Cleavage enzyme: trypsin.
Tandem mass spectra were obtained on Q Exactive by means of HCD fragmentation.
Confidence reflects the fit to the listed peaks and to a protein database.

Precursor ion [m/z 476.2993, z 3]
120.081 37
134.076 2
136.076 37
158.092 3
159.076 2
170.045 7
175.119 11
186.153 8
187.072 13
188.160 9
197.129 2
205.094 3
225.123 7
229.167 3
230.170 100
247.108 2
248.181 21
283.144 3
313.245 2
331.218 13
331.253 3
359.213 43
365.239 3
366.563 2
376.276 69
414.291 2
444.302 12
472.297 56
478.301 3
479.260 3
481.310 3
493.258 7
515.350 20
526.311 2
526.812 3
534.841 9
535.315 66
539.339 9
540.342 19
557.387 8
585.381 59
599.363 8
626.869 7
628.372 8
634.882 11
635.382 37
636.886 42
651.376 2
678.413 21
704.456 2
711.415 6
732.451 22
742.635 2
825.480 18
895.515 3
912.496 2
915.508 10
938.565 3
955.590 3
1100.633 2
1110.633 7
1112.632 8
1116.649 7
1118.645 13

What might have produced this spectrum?
[+229.1629]-EILFYRK[+229.1629]
Match probability: 99%

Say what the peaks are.
y1 (376.276), y5 (955.590), y5 2+ (478.301), y6 2+ (534.841), b1 (359.213), b2 (472.297), b3 (585.381), b4 (732.451), b5 (895.515), b6 2+ (526.311), y2-NH3 (515.350), y3-NH3 (678.413), y4-NH3 (825.480), y5-NH3 (938.565), a1 (331.218), a2 (444.302), a3 (557.387), a4 (704.456), imm. F (120.081), imm. Y (136.076), tag ion (230.170), b6 2+ M+1 (526.812)

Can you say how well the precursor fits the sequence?
Compared with the calculated m/z (476.2989), the error amounts to +0.8 ppm.

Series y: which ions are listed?
y1, y5 and y6.